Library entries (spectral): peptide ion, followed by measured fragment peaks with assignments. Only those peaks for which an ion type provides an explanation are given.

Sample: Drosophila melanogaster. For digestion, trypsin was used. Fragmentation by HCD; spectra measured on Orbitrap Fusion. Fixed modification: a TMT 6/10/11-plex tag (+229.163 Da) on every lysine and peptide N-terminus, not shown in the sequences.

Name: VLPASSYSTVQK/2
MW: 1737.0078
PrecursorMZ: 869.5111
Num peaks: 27
230.170 93 tag ion
256.128 4 internal PAS
301.243 43 a1
329.238 100 b1
376.274 29 y1
414.326 13 a2
442.321 71 b2
487.307 5 y2-NH3
504.333 31 y2
582.416 3 a4
603.401 14 y3
610.411 7 b4
697.443 6 b5
704.449 12 y4
784.475 7 b6
791.480 17 y5
954.543 8 y6
1034.569 4 b8
1041.575 8 y7
1128.607 8 y8
1129.609 8 y8 isotope
1135.617 5 b9
1199.644 6 y9
1296.696 34 y10
1297.698 38 y10 isotope
1409.779 8 y11
1410.783 11 y11 isotope
Certainty: very high, 99%

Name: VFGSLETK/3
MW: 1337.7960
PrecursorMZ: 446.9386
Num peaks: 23
120.081 6 imm F
215.139 3 internal LE-CO
230.161 3 y2-H2O++
230.170 51 tag ion
239.165 4 y2++
243.134 2 internal LE
301.243 24 a1
329.238 48 b1
376.275 71 y1
459.313 4 y2-H2O
476.307 30 b2
477.323 83 y2
505.333 4 a3
533.328 68 b3
588.355 34 y3-H2O
592.365 56 a4
602.350 47 b4-H2O
606.366 37 y3
620.360 100 b4
705.450 14 a5
715.434 5 b5-H2O
733.444 13 b5
862.487 3 b6
Certainty: very high, 99%

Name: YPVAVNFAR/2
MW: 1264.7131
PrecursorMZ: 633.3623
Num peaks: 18
120.081 12 imm F
136.075 7 imm Y
158.092 5 y1-NH3
175.119 25 y1
229.129 4 y2-NH3
230.170 100 tag ion
268.165 8 internal PVA
365.237 28 a1
376.197 4 y3-NH3
393.233 40 b1
490.239 5 y4-NH3
490.285 5 b2
589.353 9 b3
660.390 22 b4
677.371 8 y6
759.458 12 b5
776.439 5 y7
873.493 84 b6
Certainty: very high, 99%